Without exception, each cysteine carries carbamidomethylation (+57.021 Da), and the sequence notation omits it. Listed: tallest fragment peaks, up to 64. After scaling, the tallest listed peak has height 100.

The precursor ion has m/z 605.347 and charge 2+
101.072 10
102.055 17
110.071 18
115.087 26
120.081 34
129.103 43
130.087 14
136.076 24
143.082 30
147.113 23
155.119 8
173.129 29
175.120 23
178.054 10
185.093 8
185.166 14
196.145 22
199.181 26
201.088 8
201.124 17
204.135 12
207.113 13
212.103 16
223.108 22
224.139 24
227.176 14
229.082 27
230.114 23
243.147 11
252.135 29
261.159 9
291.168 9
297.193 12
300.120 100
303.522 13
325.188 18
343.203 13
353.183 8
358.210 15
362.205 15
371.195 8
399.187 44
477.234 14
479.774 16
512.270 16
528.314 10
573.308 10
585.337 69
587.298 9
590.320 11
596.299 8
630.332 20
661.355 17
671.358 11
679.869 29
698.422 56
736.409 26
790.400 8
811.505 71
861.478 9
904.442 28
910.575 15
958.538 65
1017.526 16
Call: [Acetyl]-ADAVLLGAVGGPK
Confidence: 90%
Also possible: none
Calculated monoisotopic mass: 1208.6765 Da
Bonds covered: 8 of 12
Order not fixed by the main ion series: A1-D2, A8-V9, G10-P12
Ion assignments:
101.072 10 none
102.055 17 none
110.071 18 none
115.087 26 none
120.081 34 none
129.103 43 y1-H2O
130.087 14 y1-NH3
136.076 24 none
143.082 30 none
147.113 23 y1
155.119 8 none
173.129 29 none
175.120 23 none
178.054 10 none
185.093 8 none
185.166 14 none
196.145 22 none
199.181 26 none
201.088 8 a2
201.124 17 none
204.135 12 none
207.113 13 none
212.103 16 int GGP
223.108 22 none
224.139 24 none
227.176 14 none
229.082 27 b2
230.114 23 none
243.147 11 none
252.135 29 none
261.159 9 none
291.168 9 none
297.193 12 none
300.120 100 b3
303.522 13 none
325.188 18 none
343.203 13 none
353.183 8 none
358.210 15 y4
362.205 15 none
371.195 8 a4
399.187 44 b4
477.234 14 none
479.774 16 none
512.270 16 b5
528.314 10 y6
573.308 10 none
585.337 69 y7
587.298 9 none
590.320 11 none
596.299 8 none
630.332 20 none
661.355 17 none
671.358 11 none
679.869 29 none
698.422 56 y8
736.409 26 none
790.400 8 none
811.505 71 y9
861.478 9 none
904.442 28 none
910.575 15 y10
958.538 65 none
1017.526 16 none

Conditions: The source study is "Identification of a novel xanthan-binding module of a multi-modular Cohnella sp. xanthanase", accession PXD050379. The sample originates from Cohnella sp. Conditions of this sample: strain: 56 VKM B-36720; genome: JAZDQE000000000; material: culture supernatant (secretome); extract: in-gel tryptic digest. For digestion, trypsin was used. The spectra come from Q Exactive HF, and fragmentation was by HCD.